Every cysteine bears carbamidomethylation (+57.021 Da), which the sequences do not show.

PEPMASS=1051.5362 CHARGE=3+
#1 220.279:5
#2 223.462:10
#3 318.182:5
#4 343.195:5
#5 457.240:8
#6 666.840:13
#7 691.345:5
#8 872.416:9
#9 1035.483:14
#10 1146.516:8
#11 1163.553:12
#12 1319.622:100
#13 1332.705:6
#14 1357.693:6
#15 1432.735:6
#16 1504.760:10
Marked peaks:
318.182	int(FAV)
457.240	y3
666.840	b13^2
872.416	y7
1035.483	y8
1146.516	y9-NH3
1163.553	y9
1319.622	y11
1332.705	b13
1432.735	y12
Possible sequences: {"QASVVGTKEDFAVVFAAIGVQYSEAQYFK": "very likely, 90%"}
Calculated monoisotopic mass: 3151.5866 Da
Error: +0.0 ppm
Cleavages seen: 7 of 28
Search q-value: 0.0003
Protein's organism: Nitrososphaera viennensis
Measured neutral mass: 3151.587 Da
Residues the ladder does not order: Q1-V13, V14-A17, G19-V20, S23-Q26, Y27-K29

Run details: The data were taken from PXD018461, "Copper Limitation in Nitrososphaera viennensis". Species sampled: Nitrososphaera viennensis EN76. Sample details: strain: EN76; material: cells; treatment: copper limitation (TETA chelator); time: 13 days; extract: TRIzol protein extract. Peptides were produced with trypsin as the protease. Instrument for these spectra: Q Exactive Plus. Processing: isotope clusters collapsed and converted to charge 1; other peaks left as measured.